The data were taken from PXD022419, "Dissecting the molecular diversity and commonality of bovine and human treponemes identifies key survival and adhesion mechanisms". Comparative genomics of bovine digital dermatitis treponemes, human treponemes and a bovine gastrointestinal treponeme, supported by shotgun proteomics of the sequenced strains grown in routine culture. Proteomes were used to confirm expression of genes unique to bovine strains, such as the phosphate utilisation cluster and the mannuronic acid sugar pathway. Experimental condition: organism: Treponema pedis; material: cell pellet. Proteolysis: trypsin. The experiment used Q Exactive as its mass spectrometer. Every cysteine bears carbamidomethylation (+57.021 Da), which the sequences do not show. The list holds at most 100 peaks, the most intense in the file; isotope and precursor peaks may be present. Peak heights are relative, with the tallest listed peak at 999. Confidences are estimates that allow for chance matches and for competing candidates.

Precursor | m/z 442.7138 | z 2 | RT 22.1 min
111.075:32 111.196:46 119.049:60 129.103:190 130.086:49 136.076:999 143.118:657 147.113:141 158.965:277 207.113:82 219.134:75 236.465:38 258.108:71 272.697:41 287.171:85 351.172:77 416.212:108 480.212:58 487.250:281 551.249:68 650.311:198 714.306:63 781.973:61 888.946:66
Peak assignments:
147.11 y1+ +K
351.17 y3+ +GM[Oxidation]
480.21 y4+ +E
551.25 y5+ +A
714.31 y6+ +Y
129.10 y1-H2O+
130.09 y1-NH3+
287.17 y3-CH4SO+
416.21 y4-CH4SO+
487.25 y5-CH4SO+
650.31 y6-CH4SO+
143.12 a2+
258.11 int(AEG)
136.08 Imm-Y
Ranked matches: {"GLYAEGM[Oxidation]K": "secure, 99%"}
Monoisotopic mass: 883.4110 Da
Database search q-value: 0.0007
From protein: Lysine--tRNA ligase (lysK, S6A0Z2)
Observed mass: 883.413 Da